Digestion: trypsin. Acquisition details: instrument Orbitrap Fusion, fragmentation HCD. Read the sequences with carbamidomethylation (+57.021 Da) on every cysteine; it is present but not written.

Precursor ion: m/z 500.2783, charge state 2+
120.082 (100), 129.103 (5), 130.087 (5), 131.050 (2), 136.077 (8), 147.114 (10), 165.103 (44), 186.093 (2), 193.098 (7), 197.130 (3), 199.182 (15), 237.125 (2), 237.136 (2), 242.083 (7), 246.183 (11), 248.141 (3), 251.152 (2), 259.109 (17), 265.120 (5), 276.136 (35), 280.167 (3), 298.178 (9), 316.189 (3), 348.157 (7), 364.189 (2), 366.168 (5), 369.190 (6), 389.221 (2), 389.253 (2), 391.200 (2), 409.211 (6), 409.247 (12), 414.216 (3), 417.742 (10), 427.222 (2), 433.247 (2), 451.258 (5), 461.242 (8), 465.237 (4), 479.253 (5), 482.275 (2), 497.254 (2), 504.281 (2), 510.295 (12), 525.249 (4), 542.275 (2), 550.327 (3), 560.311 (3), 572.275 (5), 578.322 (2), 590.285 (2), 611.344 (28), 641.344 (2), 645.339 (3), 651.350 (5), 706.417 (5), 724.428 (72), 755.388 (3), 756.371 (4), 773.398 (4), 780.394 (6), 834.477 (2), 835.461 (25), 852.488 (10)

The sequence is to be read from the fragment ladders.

The 2+ precursor ion, m/z 500.2783, has neutral mass 998.542 Da.

Here is the y series, read from the C-terminus and starting from water plus a proton (19.018):
y1 147.114: +128.096 = K
y2 246.183: +99.069 = V
y3 409.247: +163.064 = Y
y4 510.295: +101.048 = T
y5 611.344: +101.049 = T
y6 724.428: +113.084 = L/I
y7 852.488: +128.060 = Q
From: last y ion; to: whole peptide (MH+); difference: 147.06 = F

b series | from N-terminus | start H+ (1.007):
b2 276.136: +275.129 = possibly F + Q, or K + M(+15.99) (order not shown)
b3 389.221: +113.085 = L/I

Matched peptide: FQLTTYVK. Calculated mass: 998.544 Da. The masses do not tell L from I, so that choice is not read from the ladders.

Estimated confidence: 99%
Peak assignments: immonium F (120.082) | y1-H2O (129.103) | y1-NH3 (130.087) | immonium Y (136.077) | y1 (147.114) | int(TY-CO) (237.125) | y2 (246.183) | a2 (248.141) | b2-NH3 (259.109) | int(TY) (265.120) | b2 (276.136) | int(LTT-H2O) (298.178) | int(LTT) (316.189) | int(TTY-H2O) (348.157) | int(TYV) (364.189) | int(TTY) (366.168) | b3 (389.221) | y3 (409.247) | y7-H2O++ (417.742) | int(TTYV) (465.237) | int(LTTY) (479.253) | y4 (510.295) | y5 (611.344) | y6-H2O (706.417) | y6 (724.428) | y7-H2O (834.477) | y7-NH3 (835.461) | y7 (852.488)